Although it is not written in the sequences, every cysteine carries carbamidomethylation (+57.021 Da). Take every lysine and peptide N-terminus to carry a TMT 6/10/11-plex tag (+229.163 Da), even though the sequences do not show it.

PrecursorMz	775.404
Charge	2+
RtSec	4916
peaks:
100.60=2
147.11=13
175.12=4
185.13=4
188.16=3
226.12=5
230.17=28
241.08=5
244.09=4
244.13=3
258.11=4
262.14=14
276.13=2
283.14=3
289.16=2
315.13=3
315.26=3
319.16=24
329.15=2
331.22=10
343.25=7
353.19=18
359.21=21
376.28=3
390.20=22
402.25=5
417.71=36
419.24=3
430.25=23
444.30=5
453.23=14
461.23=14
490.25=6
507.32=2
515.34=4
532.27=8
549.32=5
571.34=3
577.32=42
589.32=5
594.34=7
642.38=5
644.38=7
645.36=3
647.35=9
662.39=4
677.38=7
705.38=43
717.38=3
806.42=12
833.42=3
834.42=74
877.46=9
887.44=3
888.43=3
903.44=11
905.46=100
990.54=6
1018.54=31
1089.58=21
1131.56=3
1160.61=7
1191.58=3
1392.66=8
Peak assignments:
m/z 175.12: y1+
m/z 419.24: y3+
m/z 647.35: y5+
m/z 833.42: y7+
m/z 1191.58: y10+
m/z 359.21: b1+
m/z 490.25: b2+
m/z 589.32: b3+
m/z 717.38: b4+
m/z 903.44: b6+
m/z 1131.56: b8+
m/z 331.22: a1+
m/z 230.17: cleaved tag
First choice: EMVQADVELMR, low

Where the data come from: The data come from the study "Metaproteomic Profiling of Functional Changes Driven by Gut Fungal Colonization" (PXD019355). Origin (species): Mus musculus. Sample details: material: jejunal tissue. Protein cleavage by trypsin. MS2 spectra: HCD, acquired on Orbitrap Fusion Lumos.